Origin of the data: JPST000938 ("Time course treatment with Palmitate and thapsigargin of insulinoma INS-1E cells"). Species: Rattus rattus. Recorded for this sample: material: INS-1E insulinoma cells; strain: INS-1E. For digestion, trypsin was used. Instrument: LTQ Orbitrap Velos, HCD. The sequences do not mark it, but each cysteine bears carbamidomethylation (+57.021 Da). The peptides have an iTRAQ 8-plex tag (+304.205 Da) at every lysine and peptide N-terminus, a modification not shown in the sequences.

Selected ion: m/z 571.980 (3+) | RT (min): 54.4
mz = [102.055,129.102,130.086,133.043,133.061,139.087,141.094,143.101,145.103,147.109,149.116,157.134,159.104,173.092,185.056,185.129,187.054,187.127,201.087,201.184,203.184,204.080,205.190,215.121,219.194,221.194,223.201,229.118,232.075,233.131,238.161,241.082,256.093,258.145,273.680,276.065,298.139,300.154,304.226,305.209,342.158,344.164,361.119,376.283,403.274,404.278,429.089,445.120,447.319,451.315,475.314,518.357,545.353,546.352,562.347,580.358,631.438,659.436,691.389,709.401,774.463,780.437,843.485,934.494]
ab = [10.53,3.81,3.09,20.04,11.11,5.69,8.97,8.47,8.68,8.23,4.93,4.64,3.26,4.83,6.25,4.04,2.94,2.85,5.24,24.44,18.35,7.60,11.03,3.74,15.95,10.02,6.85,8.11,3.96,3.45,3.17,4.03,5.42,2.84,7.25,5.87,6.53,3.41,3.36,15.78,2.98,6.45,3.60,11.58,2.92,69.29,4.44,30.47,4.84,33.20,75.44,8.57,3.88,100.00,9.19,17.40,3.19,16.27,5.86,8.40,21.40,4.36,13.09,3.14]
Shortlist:
#1 VAALDCAEEK - 99%
PTMs: only the fixed ones
Chemical formula: C59[13C]14H124N18[15N]2O24S
Monoisotopic mass: 1712.9228 Da
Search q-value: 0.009
From protein: Sulfhydryl oxidase (Qsox2, D3ZP13)
Location: 161-170
Measured neutral mass: 1712.918 Da
Order taken from the database: none
Fragment annotation: 451.315 -> y1 +K; 580.358 -> y2 +E; 709.401 -> y3 +E; 780.437 -> y4 +A; 404.278 -> b1 +V; 475.314 -> b2 +A; 546.352 -> b3 +A; 659.436 -> b4 +L; 774.463 -> b5 +D; 934.494 -> b6 +C; 562.347 -> y2-H2O; 691.389 -> y3-H2O; 376.283 -> a1; 447.319 -> a2; 518.357 -> a3; 631.438 -> a4; 157.134 -> internal-AL-CO; 173.092 -> internal-AE-CO; 185.129 -> internal-AL; 201.087 -> internal-AE; 204.080 -> internal-CA-CO; 229.118 -> internal-LD; 232.075 -> internal-CA; 276.065 -> internal-DC; 300.154 -> internal-ALD; 361.119 -> internal-CAE; 102.055 -> E immonium; 133.043 -> C(cam) immonium; 305.209 -> tag ion